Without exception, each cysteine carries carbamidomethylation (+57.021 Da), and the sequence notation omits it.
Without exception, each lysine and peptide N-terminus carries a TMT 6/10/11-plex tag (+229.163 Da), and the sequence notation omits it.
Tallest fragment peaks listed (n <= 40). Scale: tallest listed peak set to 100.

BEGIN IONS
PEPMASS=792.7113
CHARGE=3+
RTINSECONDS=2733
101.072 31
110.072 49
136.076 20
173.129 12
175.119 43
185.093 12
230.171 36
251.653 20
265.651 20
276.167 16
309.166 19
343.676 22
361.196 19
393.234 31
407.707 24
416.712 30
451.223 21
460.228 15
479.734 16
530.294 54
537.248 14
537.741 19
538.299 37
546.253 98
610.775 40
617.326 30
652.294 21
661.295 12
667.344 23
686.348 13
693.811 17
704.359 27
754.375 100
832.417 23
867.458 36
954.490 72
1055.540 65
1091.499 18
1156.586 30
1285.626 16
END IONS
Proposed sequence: YHSSQSGDETTSLSEYVTR
Confidence: 99%
Close rivals: none
Mods: only the fixed ones; Formula: C97[13C]4H155N26[15N]O39; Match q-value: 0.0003; Protein match: Heat shock protein 90, alpha (cytosolic), class B member 1 (HSP90AB1, A0A669BBE4); Observed mass: 2375.112 Da; Residues whose order the peaks leave open: G7-D8, Y16-V17
Peak labels: 175.119 y1, 276.167 y2, 538.299 y4, 667.344 y5, 754.375 y6, 867.458 y7, 954.490 y8, 1055.540 y9, 1156.586 y10, 1285.626 y11, 393.234 b1, 530.294 b2, 265.651 b2(2+), 617.326 b3, 309.166 b3(2+), 704.359 b4, 832.417 b5, 416.712 b5(2+), 460.228 b6(2+), 1091.499 b8, 546.253 b8(2+), 610.775 b9(2+), 661.295 b10(2+), 686.348 b4-18, 343.676 b4-18(2+), 407.707 b5-18(2+), 451.223 b6-18(2+), 479.734 b7-18(2+), 537.248 b8-18(2+), 537.741 b8-17(2+), 652.294 b10-18(2+), 101.072 imm Q, 110.072 imm H, 136.076 imm Y, 230.171 whole tag

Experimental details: The sample was prepared from Oreochromis niloticus niloticus. Experimental condition: fraction: 5. Protease for the digest: trypsin. Which instrument and fragmentation? Q Exactive and HCD.